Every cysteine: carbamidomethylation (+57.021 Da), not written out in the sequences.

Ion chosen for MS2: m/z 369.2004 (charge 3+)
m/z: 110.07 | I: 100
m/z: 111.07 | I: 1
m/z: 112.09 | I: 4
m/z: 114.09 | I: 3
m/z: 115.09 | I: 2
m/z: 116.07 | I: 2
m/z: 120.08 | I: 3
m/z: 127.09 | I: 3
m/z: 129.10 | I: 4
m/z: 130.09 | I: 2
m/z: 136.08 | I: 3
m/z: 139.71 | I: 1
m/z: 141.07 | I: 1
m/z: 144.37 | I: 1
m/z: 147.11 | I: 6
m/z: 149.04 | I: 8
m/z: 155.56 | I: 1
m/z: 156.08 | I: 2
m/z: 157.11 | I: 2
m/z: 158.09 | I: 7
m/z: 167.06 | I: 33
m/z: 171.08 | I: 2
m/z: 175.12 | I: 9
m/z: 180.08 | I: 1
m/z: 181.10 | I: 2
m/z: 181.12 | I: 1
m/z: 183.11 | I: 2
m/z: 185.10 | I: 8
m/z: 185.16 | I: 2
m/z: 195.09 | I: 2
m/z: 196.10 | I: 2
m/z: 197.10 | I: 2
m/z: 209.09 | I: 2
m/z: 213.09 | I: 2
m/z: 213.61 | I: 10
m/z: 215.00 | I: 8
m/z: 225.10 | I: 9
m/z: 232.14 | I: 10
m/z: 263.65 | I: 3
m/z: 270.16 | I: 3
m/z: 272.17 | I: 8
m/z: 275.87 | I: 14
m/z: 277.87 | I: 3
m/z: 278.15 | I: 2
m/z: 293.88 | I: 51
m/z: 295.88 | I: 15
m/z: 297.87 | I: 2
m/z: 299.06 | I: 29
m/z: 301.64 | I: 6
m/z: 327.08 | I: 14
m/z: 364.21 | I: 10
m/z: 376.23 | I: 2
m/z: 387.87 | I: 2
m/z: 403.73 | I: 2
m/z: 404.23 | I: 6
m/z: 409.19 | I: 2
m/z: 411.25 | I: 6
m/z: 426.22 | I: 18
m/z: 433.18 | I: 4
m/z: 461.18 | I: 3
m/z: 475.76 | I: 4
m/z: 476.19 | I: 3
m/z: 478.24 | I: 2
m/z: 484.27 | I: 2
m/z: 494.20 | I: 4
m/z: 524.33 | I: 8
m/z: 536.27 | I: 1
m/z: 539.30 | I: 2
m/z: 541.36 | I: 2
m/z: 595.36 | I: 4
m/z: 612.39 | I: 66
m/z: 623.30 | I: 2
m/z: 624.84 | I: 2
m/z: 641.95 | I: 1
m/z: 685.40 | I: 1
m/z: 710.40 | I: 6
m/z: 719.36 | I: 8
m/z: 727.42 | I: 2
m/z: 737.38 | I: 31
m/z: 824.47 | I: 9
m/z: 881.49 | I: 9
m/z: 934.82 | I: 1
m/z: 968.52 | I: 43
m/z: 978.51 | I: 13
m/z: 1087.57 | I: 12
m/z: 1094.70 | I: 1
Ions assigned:
175.12: y1 +R
272.17: y2 +P
541.36: y4 +LR
612.39: y5 +A
727.42: y6 +N[Deamidated]
364.21: y6++
824.47: y7 +P
881.49: y8 +G
968.52: y9 +S
225.10: b2 +HS
494.20: b5 +GPN[Deamidated]
157.11: y1-H2O
158.09: y1-NH3
411.25: y3-NH3
524.33: y4-NH3
595.36: y5-NH3
710.40: y6-NH3
404.23: y7-NH3++
475.76: y9-H2O++
476.19: b5-H2O
197.10: a2
213.09: internal PN[Deamidated]
110.07: Imm-H
112.09: Imm-R-NH3
Ranking:
- HSGPN[Deamidated]ALRPR (very strong, 99%)
Modifications: deamidation on N5
Precursor error: +0.5 ppm
Bond coverage: 8 of 9

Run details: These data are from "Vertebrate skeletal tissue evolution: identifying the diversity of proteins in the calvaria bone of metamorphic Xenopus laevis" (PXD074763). The sample is from Xenopus laevis. The sample: material: calvaria bone (frontoparietal); time: stage NF60 (metamorphic tadpole). Cleaved with trypsin. Instrument used: Q Exactive HF-X. These are deconvoluted peaks, so an ion of higher charge, the precursor included, can appear at its 1+ m/z.